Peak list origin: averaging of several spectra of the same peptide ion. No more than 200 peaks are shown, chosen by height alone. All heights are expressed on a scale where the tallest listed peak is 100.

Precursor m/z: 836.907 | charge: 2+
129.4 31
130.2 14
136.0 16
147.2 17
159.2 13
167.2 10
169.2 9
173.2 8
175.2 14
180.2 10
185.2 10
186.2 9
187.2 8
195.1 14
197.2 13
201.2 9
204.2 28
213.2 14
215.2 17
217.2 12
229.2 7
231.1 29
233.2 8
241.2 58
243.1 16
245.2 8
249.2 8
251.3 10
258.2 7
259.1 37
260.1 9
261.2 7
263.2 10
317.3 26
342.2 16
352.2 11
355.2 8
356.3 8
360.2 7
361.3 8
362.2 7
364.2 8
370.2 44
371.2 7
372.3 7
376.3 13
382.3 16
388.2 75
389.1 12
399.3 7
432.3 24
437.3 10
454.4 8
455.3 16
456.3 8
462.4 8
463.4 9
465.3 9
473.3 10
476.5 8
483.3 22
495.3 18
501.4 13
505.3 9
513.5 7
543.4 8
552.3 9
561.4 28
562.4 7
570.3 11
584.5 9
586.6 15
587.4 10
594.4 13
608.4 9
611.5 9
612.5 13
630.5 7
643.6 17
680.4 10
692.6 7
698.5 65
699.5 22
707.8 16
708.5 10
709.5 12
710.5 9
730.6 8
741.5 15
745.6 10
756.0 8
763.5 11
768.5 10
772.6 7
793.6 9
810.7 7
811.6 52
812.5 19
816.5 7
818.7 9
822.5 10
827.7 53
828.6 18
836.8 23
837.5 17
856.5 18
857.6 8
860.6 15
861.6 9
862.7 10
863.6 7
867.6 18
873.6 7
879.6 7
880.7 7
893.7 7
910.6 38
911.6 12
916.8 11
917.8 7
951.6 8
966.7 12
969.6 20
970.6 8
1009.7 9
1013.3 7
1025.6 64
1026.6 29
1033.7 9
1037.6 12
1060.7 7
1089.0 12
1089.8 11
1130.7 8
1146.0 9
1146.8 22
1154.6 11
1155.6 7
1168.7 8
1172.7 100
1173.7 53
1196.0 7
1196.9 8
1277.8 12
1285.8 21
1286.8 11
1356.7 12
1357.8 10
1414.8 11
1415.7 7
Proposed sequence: EEEIFDVLHEDLGK
ID confidence: 99%
Alternative assignments: none found
Calculated mass: 1671.7992 Da; Residues whose order the peaks leave open: none
Fragment assignments:
- y10, 1172.7
- b3, 388.2
- y6, 698.5
- y9, 1025.6
- b2-H2O, 241.2
- p-H2O++, 827.7
- y10 M+1, 1173.7
- y7, 811.6
- b3-H2O, 370.2
- y8, 910.6
- b2, 259.1
- a2, 231.1
- y9 M+1, 1026.6
- y5, 561.4
- y2, 204.2
- y3, 317.3
- y4, 432.3
- b4-H2O, 483.3
- y6 M+1, 699.5
- y11, 1285.8
- y7 M+1, 812.5
- y1, 147.2
- y11++, 643.6
- b4, 501.4
- y8 M+1, 911.6
- b3 M+1, 389.1
- b11, 1356.7
- y12, 1414.8
- y11 M+1, 1286.8
- y10-H2O, 1154.6
- a4, 473.3
- y6-H2O, 680.4
- b11 M+1, 1357.8
- y5-H2O, 543.4
- y13++, 772.6
- y5 M+1, 562.4
- b5-H2O, 630.5
- y9++, 513.5
- y12 M+1, 1415.7
- a3, 360.2

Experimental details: The specimen is from Zea mays. Fragmentation by HCD. MS2 resolution: low (0.5 m/z tolerance).